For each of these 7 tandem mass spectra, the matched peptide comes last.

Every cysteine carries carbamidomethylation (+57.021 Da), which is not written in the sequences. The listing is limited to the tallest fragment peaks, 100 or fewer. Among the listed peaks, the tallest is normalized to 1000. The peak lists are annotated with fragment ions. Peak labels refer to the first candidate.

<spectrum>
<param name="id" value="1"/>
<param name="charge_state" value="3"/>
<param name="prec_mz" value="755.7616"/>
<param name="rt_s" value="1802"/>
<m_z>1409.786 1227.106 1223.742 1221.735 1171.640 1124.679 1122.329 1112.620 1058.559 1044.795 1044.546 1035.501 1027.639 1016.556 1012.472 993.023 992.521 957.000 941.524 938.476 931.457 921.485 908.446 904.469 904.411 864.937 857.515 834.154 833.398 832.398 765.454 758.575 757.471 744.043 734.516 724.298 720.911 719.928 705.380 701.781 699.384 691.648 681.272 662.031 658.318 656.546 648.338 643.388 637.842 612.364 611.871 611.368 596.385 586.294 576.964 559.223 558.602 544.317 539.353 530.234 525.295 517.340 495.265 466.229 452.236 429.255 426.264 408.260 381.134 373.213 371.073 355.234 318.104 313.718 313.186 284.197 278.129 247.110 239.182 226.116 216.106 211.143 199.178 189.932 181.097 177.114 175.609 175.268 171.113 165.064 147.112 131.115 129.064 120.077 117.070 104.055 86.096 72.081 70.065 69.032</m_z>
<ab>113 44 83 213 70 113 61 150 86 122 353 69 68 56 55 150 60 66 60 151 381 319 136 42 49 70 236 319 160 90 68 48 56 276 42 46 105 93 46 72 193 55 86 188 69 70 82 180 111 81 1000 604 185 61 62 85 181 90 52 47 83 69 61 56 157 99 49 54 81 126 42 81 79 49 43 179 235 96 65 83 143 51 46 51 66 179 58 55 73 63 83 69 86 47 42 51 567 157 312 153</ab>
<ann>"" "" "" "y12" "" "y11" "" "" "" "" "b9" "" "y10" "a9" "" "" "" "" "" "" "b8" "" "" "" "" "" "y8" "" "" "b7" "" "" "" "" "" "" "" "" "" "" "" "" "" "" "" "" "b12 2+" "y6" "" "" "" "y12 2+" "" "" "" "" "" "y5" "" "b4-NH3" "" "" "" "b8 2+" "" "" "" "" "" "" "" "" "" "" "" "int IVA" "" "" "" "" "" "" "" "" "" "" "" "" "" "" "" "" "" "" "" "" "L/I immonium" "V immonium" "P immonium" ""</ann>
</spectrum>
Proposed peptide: ERNFLGDVIPPGITIVAQAVR
Estimated confidence: high
Runners-up: none found
PTMs: none; Measured neutral mass: 2264.263 Da; Order not shown by the fragments: E1-D7, T14-I15, A17-R21

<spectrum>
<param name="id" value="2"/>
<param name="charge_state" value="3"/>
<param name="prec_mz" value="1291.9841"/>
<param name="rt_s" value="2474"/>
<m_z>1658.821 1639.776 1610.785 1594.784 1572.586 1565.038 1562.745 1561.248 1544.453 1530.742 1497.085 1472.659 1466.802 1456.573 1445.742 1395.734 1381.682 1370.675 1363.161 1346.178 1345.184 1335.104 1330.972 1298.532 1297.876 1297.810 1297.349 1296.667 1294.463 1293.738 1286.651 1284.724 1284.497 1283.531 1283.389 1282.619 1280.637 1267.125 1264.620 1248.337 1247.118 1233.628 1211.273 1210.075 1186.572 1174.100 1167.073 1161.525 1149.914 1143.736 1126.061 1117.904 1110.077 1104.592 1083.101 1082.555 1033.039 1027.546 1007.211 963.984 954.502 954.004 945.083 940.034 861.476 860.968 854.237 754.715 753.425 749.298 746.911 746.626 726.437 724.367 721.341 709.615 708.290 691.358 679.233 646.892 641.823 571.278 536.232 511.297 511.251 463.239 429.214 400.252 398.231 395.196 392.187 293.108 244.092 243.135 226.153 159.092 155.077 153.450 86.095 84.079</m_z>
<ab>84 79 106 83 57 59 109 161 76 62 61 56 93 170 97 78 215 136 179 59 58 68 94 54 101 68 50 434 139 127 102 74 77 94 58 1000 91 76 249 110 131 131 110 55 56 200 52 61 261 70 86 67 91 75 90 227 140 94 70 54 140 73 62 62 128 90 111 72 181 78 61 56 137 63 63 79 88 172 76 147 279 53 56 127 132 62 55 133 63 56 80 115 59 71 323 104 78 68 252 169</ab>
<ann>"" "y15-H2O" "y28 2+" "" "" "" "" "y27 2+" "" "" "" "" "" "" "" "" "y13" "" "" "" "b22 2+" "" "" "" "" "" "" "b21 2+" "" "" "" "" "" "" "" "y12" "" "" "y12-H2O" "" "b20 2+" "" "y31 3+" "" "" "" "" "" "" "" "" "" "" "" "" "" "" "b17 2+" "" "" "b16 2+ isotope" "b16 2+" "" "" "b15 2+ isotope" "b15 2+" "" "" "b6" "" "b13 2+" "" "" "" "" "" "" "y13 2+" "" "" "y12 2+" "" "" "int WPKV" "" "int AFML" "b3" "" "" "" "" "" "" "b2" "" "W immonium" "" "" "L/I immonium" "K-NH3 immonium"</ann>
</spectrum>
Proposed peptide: LEWPKVPSNVRSVVEWFYEFVPGAAFMLGFSER
Estimated confidence: high
Runners-up: none found
PTMs: none; Measured neutral mass: 3872.930 Da; Order not shown by the fragments: L1-E2, P4-K5, P7-V13, V14-E15, Y18-F20, G23-R33

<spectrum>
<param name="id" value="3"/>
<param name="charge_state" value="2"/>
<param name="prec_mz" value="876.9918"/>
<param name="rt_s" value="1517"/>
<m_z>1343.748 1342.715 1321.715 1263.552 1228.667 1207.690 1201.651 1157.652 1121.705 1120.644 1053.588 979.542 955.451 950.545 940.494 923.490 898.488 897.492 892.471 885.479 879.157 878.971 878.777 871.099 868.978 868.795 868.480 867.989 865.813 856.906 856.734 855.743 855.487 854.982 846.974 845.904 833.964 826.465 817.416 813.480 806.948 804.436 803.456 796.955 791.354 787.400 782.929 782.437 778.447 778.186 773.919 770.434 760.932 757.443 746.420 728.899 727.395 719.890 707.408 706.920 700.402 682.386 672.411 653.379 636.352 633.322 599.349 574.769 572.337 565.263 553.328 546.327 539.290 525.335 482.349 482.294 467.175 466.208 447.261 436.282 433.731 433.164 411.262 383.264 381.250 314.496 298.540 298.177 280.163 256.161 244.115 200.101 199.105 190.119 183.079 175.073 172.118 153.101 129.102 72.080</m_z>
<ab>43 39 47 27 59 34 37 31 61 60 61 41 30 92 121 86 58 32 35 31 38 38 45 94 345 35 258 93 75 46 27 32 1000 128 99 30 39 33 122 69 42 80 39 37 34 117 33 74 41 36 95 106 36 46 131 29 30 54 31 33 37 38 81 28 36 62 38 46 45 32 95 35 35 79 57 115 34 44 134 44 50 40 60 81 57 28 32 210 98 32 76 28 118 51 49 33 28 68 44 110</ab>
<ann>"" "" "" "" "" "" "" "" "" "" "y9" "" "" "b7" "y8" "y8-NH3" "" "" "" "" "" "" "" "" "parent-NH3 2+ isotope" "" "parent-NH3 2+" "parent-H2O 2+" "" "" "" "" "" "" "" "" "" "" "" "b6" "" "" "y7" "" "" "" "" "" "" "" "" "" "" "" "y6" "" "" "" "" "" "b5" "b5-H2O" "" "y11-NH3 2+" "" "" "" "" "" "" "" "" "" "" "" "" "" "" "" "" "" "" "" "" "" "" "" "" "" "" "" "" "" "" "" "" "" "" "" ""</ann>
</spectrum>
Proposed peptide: MLWRILHGNTLSRR
Estimated confidence: high
Runners-up: none found
PTMs: none; Measured neutral mass: 1751.969 Da; Order not shown by the fragments: M1-I5, N9-R14

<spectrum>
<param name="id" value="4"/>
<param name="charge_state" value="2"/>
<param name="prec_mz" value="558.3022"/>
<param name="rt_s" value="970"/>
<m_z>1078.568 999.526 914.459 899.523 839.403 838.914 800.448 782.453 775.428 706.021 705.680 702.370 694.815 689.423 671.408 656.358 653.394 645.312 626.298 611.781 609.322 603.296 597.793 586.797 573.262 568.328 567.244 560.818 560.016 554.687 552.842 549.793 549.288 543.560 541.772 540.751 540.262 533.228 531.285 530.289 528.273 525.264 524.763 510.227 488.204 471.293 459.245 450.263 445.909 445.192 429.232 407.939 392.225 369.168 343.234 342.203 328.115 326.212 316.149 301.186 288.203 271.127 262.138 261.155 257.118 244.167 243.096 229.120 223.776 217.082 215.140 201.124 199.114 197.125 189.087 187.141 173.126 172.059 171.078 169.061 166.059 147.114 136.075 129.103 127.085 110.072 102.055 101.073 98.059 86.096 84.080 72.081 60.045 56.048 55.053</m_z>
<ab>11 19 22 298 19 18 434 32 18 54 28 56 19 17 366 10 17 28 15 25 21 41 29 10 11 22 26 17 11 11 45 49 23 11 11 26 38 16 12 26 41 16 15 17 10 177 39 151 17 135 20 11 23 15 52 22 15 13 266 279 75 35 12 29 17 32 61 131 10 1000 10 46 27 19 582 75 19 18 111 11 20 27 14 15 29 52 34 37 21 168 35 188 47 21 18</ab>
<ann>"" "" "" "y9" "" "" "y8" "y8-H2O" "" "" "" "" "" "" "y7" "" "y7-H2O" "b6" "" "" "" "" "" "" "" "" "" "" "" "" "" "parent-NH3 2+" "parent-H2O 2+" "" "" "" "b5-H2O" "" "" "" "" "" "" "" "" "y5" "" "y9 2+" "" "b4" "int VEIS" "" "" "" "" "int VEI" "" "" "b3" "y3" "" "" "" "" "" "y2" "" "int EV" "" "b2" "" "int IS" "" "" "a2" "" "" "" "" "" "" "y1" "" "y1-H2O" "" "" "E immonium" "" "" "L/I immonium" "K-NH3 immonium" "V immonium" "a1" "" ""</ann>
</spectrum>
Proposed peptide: SEVEISGIGPK
Estimated confidence: very high
Runners-up: none found
PTMs: none; Measured neutral mass: 1114.590 Da; Order not shown by the fragments: S1-E2, I5-S6, G7-I8

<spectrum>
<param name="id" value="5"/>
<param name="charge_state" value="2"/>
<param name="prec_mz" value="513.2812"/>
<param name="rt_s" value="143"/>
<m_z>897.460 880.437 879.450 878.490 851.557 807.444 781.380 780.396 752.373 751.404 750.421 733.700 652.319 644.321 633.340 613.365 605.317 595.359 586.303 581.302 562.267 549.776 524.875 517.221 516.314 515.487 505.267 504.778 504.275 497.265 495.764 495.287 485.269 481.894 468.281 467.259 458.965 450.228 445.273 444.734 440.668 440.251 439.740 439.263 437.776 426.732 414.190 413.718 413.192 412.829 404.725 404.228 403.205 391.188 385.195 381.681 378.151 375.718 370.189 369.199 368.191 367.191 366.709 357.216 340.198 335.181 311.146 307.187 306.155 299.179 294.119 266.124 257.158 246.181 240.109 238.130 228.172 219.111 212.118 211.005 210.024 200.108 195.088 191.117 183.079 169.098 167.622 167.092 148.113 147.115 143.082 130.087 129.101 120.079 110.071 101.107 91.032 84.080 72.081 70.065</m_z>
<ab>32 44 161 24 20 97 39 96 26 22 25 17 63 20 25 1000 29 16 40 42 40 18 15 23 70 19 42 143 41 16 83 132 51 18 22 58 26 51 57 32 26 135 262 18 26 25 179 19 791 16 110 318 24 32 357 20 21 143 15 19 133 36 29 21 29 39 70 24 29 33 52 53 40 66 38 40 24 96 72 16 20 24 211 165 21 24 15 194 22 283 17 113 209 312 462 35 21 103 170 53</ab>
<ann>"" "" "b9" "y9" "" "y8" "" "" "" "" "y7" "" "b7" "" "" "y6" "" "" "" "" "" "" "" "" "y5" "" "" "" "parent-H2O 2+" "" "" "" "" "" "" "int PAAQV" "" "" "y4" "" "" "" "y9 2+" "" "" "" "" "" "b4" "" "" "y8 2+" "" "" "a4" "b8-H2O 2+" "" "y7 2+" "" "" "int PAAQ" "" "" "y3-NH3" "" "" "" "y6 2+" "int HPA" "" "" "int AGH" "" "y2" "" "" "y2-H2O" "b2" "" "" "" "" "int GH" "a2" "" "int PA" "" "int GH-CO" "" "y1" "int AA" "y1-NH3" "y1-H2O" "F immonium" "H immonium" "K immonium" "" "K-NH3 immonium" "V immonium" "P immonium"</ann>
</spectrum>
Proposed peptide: FAGHPAAQVK
Estimated confidence: very high
Runners-up: none found
PTMs: none; Measured neutral mass: 1024.548 Da; Order not shown by the fragments: none

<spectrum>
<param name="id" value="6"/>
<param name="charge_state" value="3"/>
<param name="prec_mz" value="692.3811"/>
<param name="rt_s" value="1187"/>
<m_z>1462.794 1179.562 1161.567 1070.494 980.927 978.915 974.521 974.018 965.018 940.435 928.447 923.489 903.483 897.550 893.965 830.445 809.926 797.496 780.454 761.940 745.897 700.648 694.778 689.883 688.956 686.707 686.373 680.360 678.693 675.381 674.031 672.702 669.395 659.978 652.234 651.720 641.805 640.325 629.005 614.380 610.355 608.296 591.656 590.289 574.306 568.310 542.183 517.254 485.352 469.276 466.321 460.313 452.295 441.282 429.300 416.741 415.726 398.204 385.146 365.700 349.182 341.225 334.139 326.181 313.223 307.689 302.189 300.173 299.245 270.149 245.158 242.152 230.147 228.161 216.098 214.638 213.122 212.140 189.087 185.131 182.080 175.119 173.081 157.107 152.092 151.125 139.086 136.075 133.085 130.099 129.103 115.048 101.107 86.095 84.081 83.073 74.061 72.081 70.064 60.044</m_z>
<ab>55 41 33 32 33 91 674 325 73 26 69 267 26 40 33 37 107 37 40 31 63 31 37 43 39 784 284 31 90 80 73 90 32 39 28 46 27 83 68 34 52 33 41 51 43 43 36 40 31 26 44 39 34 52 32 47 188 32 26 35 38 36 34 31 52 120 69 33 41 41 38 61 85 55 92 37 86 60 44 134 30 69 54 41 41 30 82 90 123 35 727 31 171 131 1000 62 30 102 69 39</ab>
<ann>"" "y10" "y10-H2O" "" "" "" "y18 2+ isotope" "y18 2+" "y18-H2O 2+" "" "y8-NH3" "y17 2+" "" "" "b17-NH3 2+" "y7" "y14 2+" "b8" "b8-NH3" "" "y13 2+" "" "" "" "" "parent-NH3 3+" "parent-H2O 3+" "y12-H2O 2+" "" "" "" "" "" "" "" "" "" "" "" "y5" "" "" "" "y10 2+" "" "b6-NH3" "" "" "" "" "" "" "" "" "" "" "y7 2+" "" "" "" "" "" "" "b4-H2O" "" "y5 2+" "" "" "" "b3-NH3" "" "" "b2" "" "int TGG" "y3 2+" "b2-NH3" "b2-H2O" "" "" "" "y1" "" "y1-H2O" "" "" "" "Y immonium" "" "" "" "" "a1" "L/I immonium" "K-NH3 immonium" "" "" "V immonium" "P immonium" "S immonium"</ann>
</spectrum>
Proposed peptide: KTGGLQLVVYADTDSVRPR
Estimated confidence: very high
Runners-up: none found
PTMs: none; Measured neutral mass: 2074.121 Da; Order not shown by the fragments: G3-L5, L7-V8, Y10-D12, T13-D14, S15-V16, R17-P18

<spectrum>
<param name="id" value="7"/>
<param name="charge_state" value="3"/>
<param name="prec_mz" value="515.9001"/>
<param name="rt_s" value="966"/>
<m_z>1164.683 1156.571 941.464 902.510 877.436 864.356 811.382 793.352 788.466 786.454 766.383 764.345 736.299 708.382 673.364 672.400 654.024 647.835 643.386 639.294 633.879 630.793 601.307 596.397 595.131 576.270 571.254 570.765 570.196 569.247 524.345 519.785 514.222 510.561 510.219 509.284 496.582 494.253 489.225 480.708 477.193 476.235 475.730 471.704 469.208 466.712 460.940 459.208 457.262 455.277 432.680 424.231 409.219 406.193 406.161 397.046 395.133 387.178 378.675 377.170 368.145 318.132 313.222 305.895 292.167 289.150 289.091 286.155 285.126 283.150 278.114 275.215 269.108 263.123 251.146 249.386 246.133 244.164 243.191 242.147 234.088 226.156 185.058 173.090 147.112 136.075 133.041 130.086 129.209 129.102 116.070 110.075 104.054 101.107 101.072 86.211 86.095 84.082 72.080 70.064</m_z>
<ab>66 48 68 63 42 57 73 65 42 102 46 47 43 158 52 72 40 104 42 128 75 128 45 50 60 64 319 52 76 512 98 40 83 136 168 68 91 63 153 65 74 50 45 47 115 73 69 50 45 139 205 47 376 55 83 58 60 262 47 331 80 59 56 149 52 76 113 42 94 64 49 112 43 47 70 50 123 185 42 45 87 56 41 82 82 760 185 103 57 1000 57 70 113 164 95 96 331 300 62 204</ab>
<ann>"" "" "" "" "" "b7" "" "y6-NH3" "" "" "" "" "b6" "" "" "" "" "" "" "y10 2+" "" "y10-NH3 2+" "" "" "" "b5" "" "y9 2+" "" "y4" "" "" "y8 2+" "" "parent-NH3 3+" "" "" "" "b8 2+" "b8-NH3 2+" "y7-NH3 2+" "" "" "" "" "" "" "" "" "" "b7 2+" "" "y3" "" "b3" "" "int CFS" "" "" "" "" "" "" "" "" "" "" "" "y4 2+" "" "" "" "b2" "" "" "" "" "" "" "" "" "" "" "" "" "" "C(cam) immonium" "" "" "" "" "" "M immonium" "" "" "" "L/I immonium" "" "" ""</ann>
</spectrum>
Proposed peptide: MHHIGCQLCFSR
Estimated confidence: very high
Runners-up: none found
PTMs: only the fixed ones; Measured neutral mass: 1544.678 Da; Order not shown by the fragments: M1-H2, F10-R12

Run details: Digestion: trypsin. Fragmentation mode: CID.